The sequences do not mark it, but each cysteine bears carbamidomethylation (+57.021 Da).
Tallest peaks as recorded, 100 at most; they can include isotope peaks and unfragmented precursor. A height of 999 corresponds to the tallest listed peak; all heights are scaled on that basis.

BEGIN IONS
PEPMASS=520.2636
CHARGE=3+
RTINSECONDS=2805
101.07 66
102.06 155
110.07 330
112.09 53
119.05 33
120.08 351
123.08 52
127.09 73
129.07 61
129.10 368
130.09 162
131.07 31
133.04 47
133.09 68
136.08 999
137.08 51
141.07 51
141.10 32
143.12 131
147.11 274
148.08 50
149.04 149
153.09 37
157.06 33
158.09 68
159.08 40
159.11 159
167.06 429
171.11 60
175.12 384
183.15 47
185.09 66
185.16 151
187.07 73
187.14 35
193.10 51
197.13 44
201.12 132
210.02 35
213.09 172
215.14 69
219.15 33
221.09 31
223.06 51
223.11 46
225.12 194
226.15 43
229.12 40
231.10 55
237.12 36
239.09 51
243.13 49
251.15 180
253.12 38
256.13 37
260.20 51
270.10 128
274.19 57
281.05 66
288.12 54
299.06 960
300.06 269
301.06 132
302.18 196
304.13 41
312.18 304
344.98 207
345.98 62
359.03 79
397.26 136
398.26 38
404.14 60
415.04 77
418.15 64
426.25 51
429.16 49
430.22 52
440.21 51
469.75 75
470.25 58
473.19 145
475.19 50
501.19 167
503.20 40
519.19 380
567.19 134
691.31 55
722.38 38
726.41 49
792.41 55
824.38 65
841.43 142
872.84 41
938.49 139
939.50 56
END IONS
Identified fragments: E immonium = 102.06 | H immonium = 110.07 | y1-H2O = 129.10 | y1-NH3 = 130.09 | Y immonium = 136.08 | Y immonium iso1 = 137.08 | y1 = 147.11 | a2 = 193.10 | b2 = 221.09 | y2 = 260.20 | internal GTE = 288.12 | b3-H2O = 304.13 | y3 = 397.26 | y3 iso1 = 398.26 | internal PDDT = 429.16 | y8 2+ = 469.75 | y8 2+ iso1 = 470.25 | y6 = 726.41 | y7 = 841.43 | y8 = 938.49
Proposed sequence: YGTEGLPDDTIHLK
Match confidence: 0.99
Chemical formula: C69H107N17O24
Calculated mass: 1557.7675 Da
Mass error: +1.0 ppm
Matched intensity: 28%
Bonds covered: 7 of 13
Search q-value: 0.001
Protein match: glutamate synthase (ferredoxin) (GltX, B7GAZ5)
Residues: 1365-1378
Order not fixed by the main ion series: Y1-G2, T3-L6, D9-I11

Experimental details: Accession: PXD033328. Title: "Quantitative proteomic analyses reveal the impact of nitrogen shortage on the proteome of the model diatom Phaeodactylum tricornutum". Sample from Phaeodactylum tricornutum. Sample details: strain: Pt1 CCMP2561; material: cells; time: 7 days. The digest was prepared with trypsin. Fragment spectra were generated by HCD and measured on Q Exactive HF.